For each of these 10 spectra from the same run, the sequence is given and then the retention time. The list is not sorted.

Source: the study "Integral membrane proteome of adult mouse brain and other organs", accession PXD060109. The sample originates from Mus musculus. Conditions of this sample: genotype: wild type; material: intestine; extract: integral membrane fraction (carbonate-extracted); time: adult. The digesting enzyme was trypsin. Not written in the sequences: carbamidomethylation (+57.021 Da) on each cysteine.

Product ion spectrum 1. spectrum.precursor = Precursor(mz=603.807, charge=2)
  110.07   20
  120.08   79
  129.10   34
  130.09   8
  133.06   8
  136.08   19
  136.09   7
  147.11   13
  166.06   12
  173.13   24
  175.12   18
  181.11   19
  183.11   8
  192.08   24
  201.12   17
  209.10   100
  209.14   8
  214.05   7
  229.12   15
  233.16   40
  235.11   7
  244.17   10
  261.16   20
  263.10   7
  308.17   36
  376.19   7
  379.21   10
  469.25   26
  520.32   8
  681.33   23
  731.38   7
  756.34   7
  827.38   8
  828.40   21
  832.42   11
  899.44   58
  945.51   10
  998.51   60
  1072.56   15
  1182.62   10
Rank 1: AHVAFPDFFR
How sure: high, 99%
Fragment assignments: 110.07 imm H, 120.08 imm F, 175.12 y(1), 181.11 a(2), 209.10 b(2), 235.11 int. DF-CO, 263.10 int. DF, 308.17 b(3), 379.21 b(4), 469.25 y(3), 681.33 y(5), 828.40 y(6), 899.44 y(7), 998.51 y(8)
tR = 108.7 min

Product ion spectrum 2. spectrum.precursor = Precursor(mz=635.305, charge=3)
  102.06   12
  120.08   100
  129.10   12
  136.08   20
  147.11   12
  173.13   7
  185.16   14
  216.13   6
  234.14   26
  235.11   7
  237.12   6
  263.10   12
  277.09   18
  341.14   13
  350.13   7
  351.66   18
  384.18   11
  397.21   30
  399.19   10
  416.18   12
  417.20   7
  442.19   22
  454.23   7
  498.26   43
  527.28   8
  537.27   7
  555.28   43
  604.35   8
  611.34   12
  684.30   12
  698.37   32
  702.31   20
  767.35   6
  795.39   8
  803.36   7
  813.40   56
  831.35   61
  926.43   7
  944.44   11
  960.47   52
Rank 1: TPDQIM(+15.99)ELFDSITYSK
How sure: high, 98%
Fragment assignments: 102.06 imm E, 120.08 imm F, 129.10 y(1)-H2O, 136.08 imm Y, 147.11 y(1), 216.13 y(2)-H2O, 234.14 y(2), 235.11 int. FD-CO, 263.10 int. FD, 277.09 int. M(+15.99)E, 341.14 int. PDQ, 350.13 int. FDS, 397.21 y(3), 417.20 int. DSIT, 442.19 b(4), 454.23 int. PDQI, 498.26 y(4), 527.28 a(5), 537.27 b(5)-H2O, 555.28 b(5), 611.34 y(5), 684.30 b(6)-H2O, 698.37 y(6), 702.31 b(6), 767.35 b(7)-CH4SO, 795.39 y(7)-H2O, 803.36 a(7), 813.40 y(7), 831.35 b(7), 926.43 b(8)-H2O, 944.44 b(8), 960.47 y(8)
tR = 136.0 min

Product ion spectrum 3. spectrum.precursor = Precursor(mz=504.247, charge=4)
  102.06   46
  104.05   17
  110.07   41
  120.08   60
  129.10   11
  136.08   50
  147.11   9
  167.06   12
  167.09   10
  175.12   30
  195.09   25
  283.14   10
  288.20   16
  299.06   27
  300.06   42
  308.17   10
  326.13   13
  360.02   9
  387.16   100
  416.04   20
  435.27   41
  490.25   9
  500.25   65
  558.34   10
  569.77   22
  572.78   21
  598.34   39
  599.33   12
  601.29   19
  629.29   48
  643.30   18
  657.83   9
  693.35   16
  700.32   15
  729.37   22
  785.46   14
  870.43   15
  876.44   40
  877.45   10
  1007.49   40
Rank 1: RDDLEALGHMFMYFLR
How sure: high, 99%
Fragment assignments: 102.06 imm E, 104.05 imm M, 110.07 imm H, 120.08 imm F, 136.08 imm Y, 167.09 int. GH-CO, 175.12 y(1), 195.09 int. GH, 288.20 y(2), 308.17 int. LGH, 326.13 int. GHM, 387.16 b(3), 435.27 y(3), 500.25 b(4), 569.77 b(10)++, 572.78 y(8)++, 598.34 y(4), 601.29 y(9)++, 629.29 b(5), 643.30 b(11)++, 657.83 y(10)++, 693.35 y(11)++, 700.32 b(6), 729.37 y(5), 870.43 b(8), 876.44 y(6), 1007.49 b(9)
tR = 141.1 min

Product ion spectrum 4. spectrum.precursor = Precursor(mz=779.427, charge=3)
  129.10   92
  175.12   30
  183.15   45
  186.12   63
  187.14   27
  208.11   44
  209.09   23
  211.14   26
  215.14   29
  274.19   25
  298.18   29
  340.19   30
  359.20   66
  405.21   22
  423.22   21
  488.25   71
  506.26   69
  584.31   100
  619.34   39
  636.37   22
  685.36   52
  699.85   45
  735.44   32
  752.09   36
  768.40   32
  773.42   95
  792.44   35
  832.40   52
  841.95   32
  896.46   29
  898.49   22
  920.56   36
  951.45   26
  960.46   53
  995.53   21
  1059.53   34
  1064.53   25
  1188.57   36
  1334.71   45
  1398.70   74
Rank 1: QPITTIVGKPIEVQM(+15.99)TPQPSR
How sure: high, 99%
Fragment assignments: 175.12 y(1), 183.15 int. PI-CO, 186.12 int. GK, 187.14 int. IT-CO, 208.11 b(2)-H2O, 209.09 b(2)-NH3, 211.14 int. PI, 215.14 int. IT, 340.19 int. PIE, 359.20 y(3), 423.22 b(4)-NH3, 584.31 y(5), 636.37 b(6)-H2O, 685.36 y(6), 699.85 y(12)++, 735.44 b(7)-H2O, 768.40 y(7)-CH4SO, 773.42 precursor-H2O+++, 832.40 y(7), 841.95 y(15)++, 896.46 y(8)-CH4SO, 898.49 y(16)++, 920.56 b(9)-H2O, 960.46 y(8), 995.53 y(9)-CH4SO, 1059.53 y(9), 1188.57 y(10), 1334.71 y(12)-CH4SO, 1398.70 y(12)
tR = 84.3 min

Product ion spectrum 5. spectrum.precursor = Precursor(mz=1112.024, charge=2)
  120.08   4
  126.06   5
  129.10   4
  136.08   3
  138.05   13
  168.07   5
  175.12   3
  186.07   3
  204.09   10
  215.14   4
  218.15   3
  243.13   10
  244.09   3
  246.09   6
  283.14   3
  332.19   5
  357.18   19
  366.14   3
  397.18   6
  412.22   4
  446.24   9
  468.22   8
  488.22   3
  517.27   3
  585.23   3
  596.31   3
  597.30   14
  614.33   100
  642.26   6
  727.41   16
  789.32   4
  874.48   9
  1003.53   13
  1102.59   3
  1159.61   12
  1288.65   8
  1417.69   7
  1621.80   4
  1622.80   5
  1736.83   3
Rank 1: LENMNGFEEGVEFLPANNAK
How sure: high, 99%
Fragment assignments: 120.08 imm F, 129.10 y(1)-H2O, 215.14 a(2), 218.15 y(2), 243.13 b(2), 244.09 int. EN, 246.09 int. NM, 283.14 int. PAN, 332.19 y(3), 357.18 b(3), 397.18 int. PANN, 446.24 y(4), 468.22 int. PANNA, 488.22 b(4), 517.27 y(5), 585.23 b(5)-NH3, 597.30 y(6)-NH3, 614.33 y(6), 642.26 b(6)-NH3, 727.41 y(7), 789.32 b(7)-NH3, 874.48 y(8), 1003.53 y(9), 1102.59 y(10), 1159.61 y(11), 1288.65 y(12), 1417.69 y(13), 1621.80 y(15), 1622.80 y(15) 13C
tR = 115.8 min

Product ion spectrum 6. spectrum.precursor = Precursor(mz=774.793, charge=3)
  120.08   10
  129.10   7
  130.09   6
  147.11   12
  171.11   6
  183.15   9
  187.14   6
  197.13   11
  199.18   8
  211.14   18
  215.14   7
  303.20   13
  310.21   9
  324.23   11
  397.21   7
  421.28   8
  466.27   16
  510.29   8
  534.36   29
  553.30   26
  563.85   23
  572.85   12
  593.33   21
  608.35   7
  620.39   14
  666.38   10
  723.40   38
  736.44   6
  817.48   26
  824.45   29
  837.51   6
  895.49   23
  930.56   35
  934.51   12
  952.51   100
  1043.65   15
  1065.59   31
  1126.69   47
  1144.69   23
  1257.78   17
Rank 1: LPLPIPGELLTLIGATGISYGVK
How sure: high, 98%
Fragment assignments: 129.10 y(1)-H2O, 130.09 y(1)-NH3, 147.11 y(1), 171.11 int. IG, 183.15 a(2), 187.14 int. LT-CO, 197.13 int. LT-H2O, 211.14 b(2), 215.14 int. LT, 303.20 y(3), 324.23 b(3), 397.21 int. IPGE, 421.28 b(4), 466.27 y(4), 510.29 int. PGELL, 534.36 b(5), 553.30 y(5), 666.38 y(6), 723.40 y(7), 817.48 b(8), 824.45 y(8), 895.49 y(9), 930.56 b(9), 934.51 y(10)-H2O, 952.51 y(10), 1043.65 b(10), 1065.59 y(11), 1126.69 b(11)-H2O, 1144.69 b(11), 1257.78 b(12)
tR = 147.2 min

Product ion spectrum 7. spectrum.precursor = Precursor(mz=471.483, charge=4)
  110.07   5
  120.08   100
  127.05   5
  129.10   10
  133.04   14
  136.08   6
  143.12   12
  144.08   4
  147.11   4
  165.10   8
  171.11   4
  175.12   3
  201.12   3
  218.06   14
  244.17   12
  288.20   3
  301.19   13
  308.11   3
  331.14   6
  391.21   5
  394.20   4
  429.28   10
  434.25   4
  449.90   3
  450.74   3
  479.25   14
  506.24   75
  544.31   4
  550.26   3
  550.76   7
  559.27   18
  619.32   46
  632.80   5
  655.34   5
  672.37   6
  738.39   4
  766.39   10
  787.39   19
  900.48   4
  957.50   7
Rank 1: RAYDLFCGLDQDKGPK
How sure: high, 99%
Fragment assignments: 120.08 imm F, 129.10 y(1)-H2O, 133.04 imm C(cam), 136.08 imm Y, 143.12 int. GL-CO, 147.11 y(1), 171.11 int. GL, 218.06 int. CG, 244.17 y(2), 301.19 y(3), 308.11 int. FC, 331.14 int. CGL, 391.21 b(3), 394.20 y(7)++, 429.28 y(4), 450.74 y(8)++, 479.25 y(9)++, 506.24 b(4), 544.31 y(5), 550.26 y(10)-H2O++, 550.76 y(10)-NH3++, 559.27 y(10)++, 619.32 b(5), 632.80 y(11)++, 655.34 y(6)-NH3, 672.37 y(6), 738.39 a(6), 766.39 b(6), 787.39 y(7), 900.48 y(8), 957.50 y(9)
tR = 88.0 min

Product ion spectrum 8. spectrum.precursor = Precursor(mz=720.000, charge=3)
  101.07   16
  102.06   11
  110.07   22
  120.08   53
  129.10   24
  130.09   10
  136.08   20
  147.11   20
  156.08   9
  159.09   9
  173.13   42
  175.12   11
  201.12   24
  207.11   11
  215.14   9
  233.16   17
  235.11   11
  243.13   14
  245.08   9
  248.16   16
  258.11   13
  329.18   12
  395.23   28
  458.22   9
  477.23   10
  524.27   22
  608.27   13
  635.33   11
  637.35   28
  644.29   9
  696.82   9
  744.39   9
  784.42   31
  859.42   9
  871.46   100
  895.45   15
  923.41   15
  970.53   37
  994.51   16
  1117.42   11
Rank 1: TVQEADEDGDGAVSFLEFTK
How sure: high, 99%
Fragment assignments: 101.07 imm Q, 102.06 imm E, 120.08 imm F, 129.10 y(1)-H2O, 130.09 y(1)-NH3, 147.11 y(1), 173.13 a(2), 201.12 b(2), 207.11 int. SF-CO, 215.14 int. LE-CO, 235.11 int. SF, 243.13 int. LE, 245.08 int. DE, 248.16 y(2), 258.11 int. QE, 329.18 b(3), 395.23 y(3), 458.22 b(4), 477.23 int. SFLE, 524.27 y(4), 637.35 y(5), 644.29 b(6), 784.42 y(6), 871.46 y(7), 970.53 y(8), 1117.42 b(11)
tR = 119.0 min

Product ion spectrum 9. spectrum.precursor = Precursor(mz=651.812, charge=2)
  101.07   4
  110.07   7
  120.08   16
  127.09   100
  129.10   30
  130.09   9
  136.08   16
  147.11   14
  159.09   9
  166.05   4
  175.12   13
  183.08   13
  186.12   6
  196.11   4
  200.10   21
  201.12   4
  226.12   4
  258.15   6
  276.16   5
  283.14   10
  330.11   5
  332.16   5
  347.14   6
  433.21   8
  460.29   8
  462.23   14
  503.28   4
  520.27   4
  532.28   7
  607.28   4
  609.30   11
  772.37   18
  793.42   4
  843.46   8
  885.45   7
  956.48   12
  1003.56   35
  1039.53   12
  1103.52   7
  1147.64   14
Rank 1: AQM(+15.99)AIYFWEK
How sure: high, 99%
Fragment assignments: 101.07 imm Q, 120.08 imm F, 129.10 y(1)-H2O, 130.09 y(1)-NH3, 136.08 imm Y, 147.11 y(1), 159.09 imm W, 183.08 b(2)-NH3, 200.10 b(2), 258.15 y(2)-H2O, 276.16 y(2), 283.14 b(3)-CH4SO, 330.11 b(3)-NH3, 332.16 int. M(+15.99)AI, 347.14 b(3), 462.23 y(3), 607.28 y(9)-H2O++, 609.30 y(4), 772.37 y(5), 885.45 y(6), 956.48 y(7), 1039.53 y(8)-CH4SO, 1103.52 y(8)
tR = 101.5 min

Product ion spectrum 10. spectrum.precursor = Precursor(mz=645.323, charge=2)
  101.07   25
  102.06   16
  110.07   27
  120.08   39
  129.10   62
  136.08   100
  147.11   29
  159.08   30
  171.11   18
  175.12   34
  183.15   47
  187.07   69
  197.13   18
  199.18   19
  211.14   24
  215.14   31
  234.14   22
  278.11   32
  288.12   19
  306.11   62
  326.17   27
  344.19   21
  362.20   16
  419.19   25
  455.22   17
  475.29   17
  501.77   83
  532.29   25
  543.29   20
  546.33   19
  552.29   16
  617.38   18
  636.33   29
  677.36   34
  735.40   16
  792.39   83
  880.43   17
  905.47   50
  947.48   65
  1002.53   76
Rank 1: GETPLDMALQSK
How sure: high, 99%
Fragment assignments: 101.07 imm Q, 102.06 imm E, 129.10 y(1)-H2O, 147.11 y(1), 159.08 a(2), 183.15 int. PL-CO, 187.07 b(2), 211.14 int. PL, 234.14 y(2), 288.12 b(3), 326.17 int. PLD, 344.19 y(3)-H2O, 362.20 y(3), 475.29 y(4), 501.77 y(9)++, 543.29 y(10)-H2O++, 546.33 y(5), 552.29 y(10)++, 677.36 y(6), 792.39 y(7), 905.47 y(8), 1002.53 y(9)
tR = 94.3 min